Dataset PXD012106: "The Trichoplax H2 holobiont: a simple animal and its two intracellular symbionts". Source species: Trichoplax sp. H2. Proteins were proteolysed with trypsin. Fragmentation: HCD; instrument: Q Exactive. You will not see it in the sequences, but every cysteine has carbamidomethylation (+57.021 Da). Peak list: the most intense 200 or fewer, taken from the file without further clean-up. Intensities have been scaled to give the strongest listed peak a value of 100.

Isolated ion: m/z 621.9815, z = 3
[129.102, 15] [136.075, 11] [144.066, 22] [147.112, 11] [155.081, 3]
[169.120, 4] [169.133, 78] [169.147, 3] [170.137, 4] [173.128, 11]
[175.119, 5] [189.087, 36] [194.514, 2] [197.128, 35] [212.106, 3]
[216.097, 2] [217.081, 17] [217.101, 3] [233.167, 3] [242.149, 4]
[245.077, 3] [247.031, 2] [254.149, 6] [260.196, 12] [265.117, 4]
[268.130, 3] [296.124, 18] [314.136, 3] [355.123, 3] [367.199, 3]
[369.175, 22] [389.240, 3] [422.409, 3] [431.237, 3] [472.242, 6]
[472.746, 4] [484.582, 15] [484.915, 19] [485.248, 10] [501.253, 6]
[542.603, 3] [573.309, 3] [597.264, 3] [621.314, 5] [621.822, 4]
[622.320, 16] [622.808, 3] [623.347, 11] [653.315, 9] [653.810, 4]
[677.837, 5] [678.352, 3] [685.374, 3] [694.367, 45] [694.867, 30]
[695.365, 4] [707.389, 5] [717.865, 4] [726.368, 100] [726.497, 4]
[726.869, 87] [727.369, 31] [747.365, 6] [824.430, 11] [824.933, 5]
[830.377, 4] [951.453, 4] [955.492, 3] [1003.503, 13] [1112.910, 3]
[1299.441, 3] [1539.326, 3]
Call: DTPVPGVDQGM(ox)KPHELK
Reliability: secure
Alternative assignments: none found
Formula: C80H130N22O27S; Theoretical neutral mass: 1862.9196 Da; Error: +1.6 ppm; Backbone bonds with an ion: 8 of 16; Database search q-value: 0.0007; Source protein: Solute carrier family 25 member 43 (TRIADDRAFT_36034, B3RW99); Position in protein: 309-325; Neutral mass: 1862.923 Da; Residues whose order the peaks leave open: D1-T2, G6-Q9, G10-H14
Matched peaks: 129.102: y1-H2O, 147.112: y1, 189.087: a2, 217.081: b2, 254.149: internal-VPG, 260.196: y2, 296.124: b3-H2O, 314.136: b3, 369.175: internal-PGVD, 389.240: y3, 677.837: y12++, 694.367: y13-CH4SO++, 694.867: y13-CH4SO++ isotope, 695.365: y13-CH4SO++ 2nd isotope, 717.865: y13-NH3++, 726.368: y13++, 726.869: y13++ isotope, 727.369: y13++ 2nd isotope, 824.430: y15++, 824.933: y15++ isotope, 955.492: y8